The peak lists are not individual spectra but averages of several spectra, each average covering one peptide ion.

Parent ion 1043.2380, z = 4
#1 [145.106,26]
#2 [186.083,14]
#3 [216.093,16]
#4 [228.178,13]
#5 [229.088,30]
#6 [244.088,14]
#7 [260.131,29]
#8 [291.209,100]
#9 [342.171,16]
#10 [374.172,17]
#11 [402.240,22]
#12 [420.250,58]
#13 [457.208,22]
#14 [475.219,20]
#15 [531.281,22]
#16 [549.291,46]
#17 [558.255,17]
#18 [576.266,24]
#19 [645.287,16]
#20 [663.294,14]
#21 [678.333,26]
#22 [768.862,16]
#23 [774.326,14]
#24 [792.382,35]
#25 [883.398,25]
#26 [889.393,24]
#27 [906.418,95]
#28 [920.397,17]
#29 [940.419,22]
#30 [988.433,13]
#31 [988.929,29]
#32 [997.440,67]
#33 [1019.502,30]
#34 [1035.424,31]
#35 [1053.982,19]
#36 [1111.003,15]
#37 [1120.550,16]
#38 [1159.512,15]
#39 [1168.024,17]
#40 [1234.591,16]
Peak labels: y1 291.209 | y6 906.418 | b15(2+) 997.440 | y2 420.250 | y3 549.291 | y5 792.382 | b8 1035.424 | y7 1019.502 | NN internal 229.088 | b1 260.131 | b15-NH3(2+) 988.929 | y4 678.333 | intact tag 145.106 | b13(2+) 883.398 | b4 576.266 | y6-NH3 889.393 | b3-H2O 457.208 | y3-H2O 531.281 | b14(2+) 940.419 | y2-H2O 402.240 | b3 475.219 | b16(2+) 1053.982 | b7 920.397 | b18(2+) 1168.024 | b4-H2O 558.255 | b2 374.172 | b11(2+) 768.862 | y9 1234.591 | NNI internal 342.171 | y8 1120.550 | NT internal 216.093 | b5-H2O 645.287 | b17(2+) 1111.003 | b18-NH3(2+) 1159.512 | GQ internal 186.083 | b6-H2O 774.326 | QD internal 244.088 | b5 663.294 | b15-H2O(2+) 988.433
Shortlist:
1. (+144.10)-DNTTSEQDQTK(+144.10)NDNNINNLSSGQENTINNEEEK(+144.10) [0.99]
Modified residues: an iTRAQ 4-plex tag on the N-terminus, an iTRAQ 4-plex tag on K11 and an iTRAQ 4-plex tag on K33
Monoisotopic mass: 4168.9230 Da
Intensity explained: 99%
Bonds covered: 23 of 32
Order not shown by the fragments: E6-Q7, Q9-K11, N12-D13, L19-E24

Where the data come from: Sampled organism(s): Plasmodium falciparum. How were the ions fragmented? By HCD.